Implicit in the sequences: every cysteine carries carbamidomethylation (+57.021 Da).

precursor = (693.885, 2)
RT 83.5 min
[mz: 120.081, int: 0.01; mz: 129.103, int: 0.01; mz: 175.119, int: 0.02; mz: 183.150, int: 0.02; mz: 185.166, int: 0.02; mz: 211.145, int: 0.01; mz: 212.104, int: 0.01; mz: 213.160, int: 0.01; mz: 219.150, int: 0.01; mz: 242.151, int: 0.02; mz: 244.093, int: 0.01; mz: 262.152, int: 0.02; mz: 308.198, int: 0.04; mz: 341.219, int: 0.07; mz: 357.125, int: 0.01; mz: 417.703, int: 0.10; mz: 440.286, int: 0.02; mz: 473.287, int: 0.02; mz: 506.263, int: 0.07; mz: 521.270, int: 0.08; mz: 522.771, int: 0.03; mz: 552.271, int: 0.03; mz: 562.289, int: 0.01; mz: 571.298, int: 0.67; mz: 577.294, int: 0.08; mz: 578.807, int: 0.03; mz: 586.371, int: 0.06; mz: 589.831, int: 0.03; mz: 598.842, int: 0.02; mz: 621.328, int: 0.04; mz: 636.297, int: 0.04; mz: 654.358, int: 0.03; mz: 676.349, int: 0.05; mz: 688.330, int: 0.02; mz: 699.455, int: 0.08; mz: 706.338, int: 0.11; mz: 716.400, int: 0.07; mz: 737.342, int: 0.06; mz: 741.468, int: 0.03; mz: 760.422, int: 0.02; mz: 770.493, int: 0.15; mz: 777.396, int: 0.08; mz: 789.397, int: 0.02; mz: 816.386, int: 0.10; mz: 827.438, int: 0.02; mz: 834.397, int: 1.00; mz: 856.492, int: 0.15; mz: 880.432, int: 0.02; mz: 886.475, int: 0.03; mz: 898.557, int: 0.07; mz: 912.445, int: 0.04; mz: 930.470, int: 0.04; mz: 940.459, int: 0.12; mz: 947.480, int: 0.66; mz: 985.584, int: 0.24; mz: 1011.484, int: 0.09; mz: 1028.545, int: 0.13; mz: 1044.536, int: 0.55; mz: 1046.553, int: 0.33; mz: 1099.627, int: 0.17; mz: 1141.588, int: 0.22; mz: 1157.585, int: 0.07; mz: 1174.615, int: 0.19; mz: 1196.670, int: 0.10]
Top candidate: VLQVIQESVESR (confident)
Mods: none
Elemental formula: C59H103N17O21
Theoretical neutral mass: 1385.7514 Da
Source protein: Putative RNA recognition motif (A.K.A RRM, RBD, or RNP domain) protein (BN1205_057475, V4ZD34)
Residues: 383-394
Observed mass: 1385.755 Da
Peak labels: y1 (175.119), a2 (185.166), b2 (213.160), int LQ (242.151), y2 (262.152), b3 (341.219), y7^2 (417.703), b4 (440.286), y5 (577.294), y10-H2O^2 (578.807), y6-H2O (688.330), y6 (706.338), y7-H2O (816.386), y7 (834.397), y8 (947.480), y9-H2O (1028.545), y9 (1046.553), y10-NH3 (1157.585), y10 (1174.615)
Probable co-eluting peptide: FVPPLPTDASTSR (2+, m/z 694.36): y5 (521.270), y6 (636.297), y7 (737.342), y10 (1044.536), y11 (1141.588)

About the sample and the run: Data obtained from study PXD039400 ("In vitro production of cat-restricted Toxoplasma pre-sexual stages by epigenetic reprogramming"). Species in the dataset: Homo sapiens and Toxoplasma gondii RH. Sample details: strain: RH AP2XII-1 mAID / AP2XI-2 mAID; material: infected human foreskin fibroblast cells; genotype: AP2XII-1 and AP2XI-2 conditional double knockdown (auxin-inducible degron); treatment: indole-3-acetic acid (AP2 depletion); time: 48 h; medium: DMEM with 10% fetal bovine serum. The protein sample was treated with trypsin for digestion. Measurements were performed with Q Exactive HF as the instrument.